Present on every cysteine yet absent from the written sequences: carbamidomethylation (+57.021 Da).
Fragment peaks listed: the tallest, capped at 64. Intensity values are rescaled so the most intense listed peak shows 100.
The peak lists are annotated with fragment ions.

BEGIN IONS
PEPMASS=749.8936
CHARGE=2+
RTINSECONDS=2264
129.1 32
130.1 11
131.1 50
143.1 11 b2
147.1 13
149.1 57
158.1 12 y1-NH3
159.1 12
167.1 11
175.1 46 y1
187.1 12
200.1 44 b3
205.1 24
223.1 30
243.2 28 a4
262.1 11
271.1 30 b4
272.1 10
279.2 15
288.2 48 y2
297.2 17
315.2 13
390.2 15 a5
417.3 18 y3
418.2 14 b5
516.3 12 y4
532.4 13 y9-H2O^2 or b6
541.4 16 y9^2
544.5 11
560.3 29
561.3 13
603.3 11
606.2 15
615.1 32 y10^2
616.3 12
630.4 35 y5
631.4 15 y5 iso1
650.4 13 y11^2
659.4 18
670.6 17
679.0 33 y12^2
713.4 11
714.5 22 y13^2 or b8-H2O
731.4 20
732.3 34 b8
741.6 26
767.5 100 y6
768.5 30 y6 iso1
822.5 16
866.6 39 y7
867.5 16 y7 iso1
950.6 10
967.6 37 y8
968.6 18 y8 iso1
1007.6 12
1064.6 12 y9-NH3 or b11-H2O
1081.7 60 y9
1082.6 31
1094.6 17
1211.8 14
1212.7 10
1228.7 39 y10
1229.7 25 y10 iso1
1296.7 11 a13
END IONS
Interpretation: AAGAFNTVHNVELR (high, 99%)
PTMs: none
Chemical formula: C65H103N21O20
Mass error: +2.5 ppm
Explained intensity: 59%
Bonds covered: 12 of 13
Protein match: Uncharacterized protein (Tb08.10K10.250, Q57YT8)
Residues: 788-801
Order not shown by the fragments: none

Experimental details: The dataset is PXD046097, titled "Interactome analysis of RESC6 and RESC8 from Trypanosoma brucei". Source species: Trypanosoma brucei. Sample details: strain: procyclic form 29-13; material: mitochondrial extract; extract: streptavidin pulldown of biotinylated proteins; genotype: RESC8-TurboID, RESC14 RNAi. Digest: trypsin. Instrument: Orbitrap Fusion Lumos (fragmentation by HCD). Expect fragment mass errors of up to 0.5 m/z.